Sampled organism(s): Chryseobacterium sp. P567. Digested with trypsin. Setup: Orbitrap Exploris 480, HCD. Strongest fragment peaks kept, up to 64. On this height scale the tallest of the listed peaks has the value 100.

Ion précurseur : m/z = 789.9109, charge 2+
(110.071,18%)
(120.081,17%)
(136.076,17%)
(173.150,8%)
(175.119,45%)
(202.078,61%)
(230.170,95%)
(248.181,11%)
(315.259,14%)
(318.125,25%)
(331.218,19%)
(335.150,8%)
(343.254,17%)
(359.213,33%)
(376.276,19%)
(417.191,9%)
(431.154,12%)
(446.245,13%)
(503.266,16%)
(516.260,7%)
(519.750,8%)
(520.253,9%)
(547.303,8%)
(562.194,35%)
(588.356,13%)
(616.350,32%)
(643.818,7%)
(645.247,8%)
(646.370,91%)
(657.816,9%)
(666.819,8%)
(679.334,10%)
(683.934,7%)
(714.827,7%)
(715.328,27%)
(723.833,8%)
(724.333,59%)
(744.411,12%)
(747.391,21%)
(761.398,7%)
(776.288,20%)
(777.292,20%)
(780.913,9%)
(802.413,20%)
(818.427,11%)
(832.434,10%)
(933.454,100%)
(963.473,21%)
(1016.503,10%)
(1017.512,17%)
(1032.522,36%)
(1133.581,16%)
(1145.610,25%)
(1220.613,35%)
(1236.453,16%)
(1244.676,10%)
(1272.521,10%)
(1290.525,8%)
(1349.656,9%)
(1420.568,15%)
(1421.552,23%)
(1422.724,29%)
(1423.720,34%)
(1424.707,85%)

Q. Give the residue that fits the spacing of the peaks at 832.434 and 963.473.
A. A difference of 131.039 is observed; it matches methionine (M), residue mass 131.040.

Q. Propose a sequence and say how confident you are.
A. (+229.16)-ESGIMADVLVC(+57.02)R, 99%

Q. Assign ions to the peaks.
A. 933.454 b7 | 230.170 tag ion | 646.370 y5 | 175.119 y1 | 1032.522 b8 | 1220.613 y11 | 359.213 b1 | 616.350 b4 | 318.125 y2-NH3 | 1145.610 b9 | 747.391 b5 | 963.473 y8 | 331.218 a1 | 1133.581 y10 | 503.266 b3 | 446.245 b2 | 588.356 a4 | 818.427 b6 | 832.434 y7 | 1244.676 b10 | 780.913 p-H2O++ | 417.191 y3-NH3 | 335.150 y2 | 547.303 y4 | 761.398 y6

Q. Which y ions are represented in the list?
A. y1, y2, y4, y5, y6, y7, y8, y10 and y11.

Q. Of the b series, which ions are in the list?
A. b1, b2, b3, b4, b5, b6, b7, b8, b9 and b10.